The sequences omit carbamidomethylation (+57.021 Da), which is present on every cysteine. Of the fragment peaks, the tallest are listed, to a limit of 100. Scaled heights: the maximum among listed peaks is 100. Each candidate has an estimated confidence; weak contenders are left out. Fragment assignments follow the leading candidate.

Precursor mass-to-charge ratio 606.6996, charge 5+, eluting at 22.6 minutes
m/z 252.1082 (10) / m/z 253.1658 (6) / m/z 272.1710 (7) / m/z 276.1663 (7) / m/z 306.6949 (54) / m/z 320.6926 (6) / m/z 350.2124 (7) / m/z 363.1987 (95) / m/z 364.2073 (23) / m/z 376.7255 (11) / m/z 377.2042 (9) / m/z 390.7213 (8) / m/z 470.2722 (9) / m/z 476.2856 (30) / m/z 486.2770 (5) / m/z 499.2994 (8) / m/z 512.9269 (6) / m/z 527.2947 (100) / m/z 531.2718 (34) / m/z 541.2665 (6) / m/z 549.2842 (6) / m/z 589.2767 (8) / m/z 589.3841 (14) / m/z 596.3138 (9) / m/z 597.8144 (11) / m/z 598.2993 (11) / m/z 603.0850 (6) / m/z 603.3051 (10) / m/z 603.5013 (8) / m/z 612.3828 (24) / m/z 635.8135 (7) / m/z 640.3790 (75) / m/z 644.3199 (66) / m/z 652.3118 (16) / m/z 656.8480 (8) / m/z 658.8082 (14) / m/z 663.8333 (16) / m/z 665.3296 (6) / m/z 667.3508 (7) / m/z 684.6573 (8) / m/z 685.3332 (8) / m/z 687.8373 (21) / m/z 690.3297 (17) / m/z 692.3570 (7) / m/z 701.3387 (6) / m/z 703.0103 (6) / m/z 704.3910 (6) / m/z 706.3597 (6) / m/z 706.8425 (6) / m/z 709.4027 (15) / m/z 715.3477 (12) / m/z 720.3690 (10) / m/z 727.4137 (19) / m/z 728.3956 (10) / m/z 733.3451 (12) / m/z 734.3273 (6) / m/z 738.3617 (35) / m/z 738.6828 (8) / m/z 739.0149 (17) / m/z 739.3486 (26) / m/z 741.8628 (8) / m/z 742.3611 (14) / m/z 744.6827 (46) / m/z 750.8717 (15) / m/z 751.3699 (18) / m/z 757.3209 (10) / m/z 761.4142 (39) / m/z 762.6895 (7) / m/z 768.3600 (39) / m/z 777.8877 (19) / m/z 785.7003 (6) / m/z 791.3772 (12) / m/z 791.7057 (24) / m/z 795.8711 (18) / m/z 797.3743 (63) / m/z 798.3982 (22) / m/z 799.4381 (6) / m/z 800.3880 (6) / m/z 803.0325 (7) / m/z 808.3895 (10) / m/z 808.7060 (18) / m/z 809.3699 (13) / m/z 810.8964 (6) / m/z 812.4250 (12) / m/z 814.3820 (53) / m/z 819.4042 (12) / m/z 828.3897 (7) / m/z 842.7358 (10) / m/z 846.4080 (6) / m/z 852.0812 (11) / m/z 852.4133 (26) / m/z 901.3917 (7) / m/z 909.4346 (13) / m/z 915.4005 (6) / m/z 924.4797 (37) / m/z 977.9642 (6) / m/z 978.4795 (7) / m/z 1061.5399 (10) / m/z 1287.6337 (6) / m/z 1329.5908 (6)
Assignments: [(276.1663, "y2 +TR"), (363.1987, "y3 +S"), (476.2856, "y4 +I"), (704.3910, "y6 +DI"), (761.4142, "y7 +G"), (924.4797, "y8 +Y"), (1061.5399, "y9 +H"), (531.2718, "y9²⁺"), (1287.6337, "y11 +PE"), (644.3199, "y11²⁺"), (687.8373, "y12²⁺ +S"), (738.3617, "y13²⁺ +T"), (795.8711, "y14²⁺ +D"), (852.4133, "y15²⁺ +L"), (909.4346, "y16²⁺ +N"), (977.9642, "y17²⁺ +H"), (652.3118, "y17³⁺"), (690.3297, "y18³⁺ +N"), (744.6827, "y19³⁺ +Y"), (768.3600, "y20³⁺ +A"), (797.3743, "y21³⁺ +S"), (470.2722, "b4"), (527.2947, "b5 +G"), (640.3790, "b6 +L"), (320.6926, "b6²⁺"), (727.4137, "b7 +S"), (364.2073, "b7²⁺"), (663.8333, "b12²⁺"), (720.3690, "b13²⁺ +L"), (777.8877, "b14²⁺ +D"), (814.3820, "b22³⁺"), (852.0812, "b23³⁺ +I"), (635.8135, "y11-NH3²⁺"), (253.1658, "b2-NH3"), (709.4027, "b7-H2O"), (390.7213, "b8-H2O²⁺"), (598.2993, "b11-NH3²⁺"), (819.4042, "b15-H2O²⁺"), (499.2994, "a5"), (612.3828, "a6"), (252.1082, "int(NH)")]
Match: LREAGLSAYNHNLDTSPEHYGDIISTR
Conf.: almost certain, 99%
Could also be: none in contention
Mods: none
Molecular formula: C130H201N39O45
Calculated monoisotopic mass: 3028.4639 Da
Precursor error: -0.7 ppm
Backbone bonds with an ion: 21 of 26
Source protein: Biotin synthase (bioB, Q1DCV9)
Residues: 169-195
Species: Myxococcus xanthus

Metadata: This sample is of Myxococcus xanthus DK 1622 origin. Cells grown exponentially in 1% CTT broth; whole-cell SLS lysis, trypsin digest and DIA, or biotin labelling, streptavidin pull-down and on-bead digest with DDA; nanoLC C18, Orbitrap Exploris 480, HCD. Conditions of this sample: strain: DK1622 background; material: cells. Cleaved with trypsin. The spectra come from Orbitrap Exploris 480, and fragmentation was by HCD.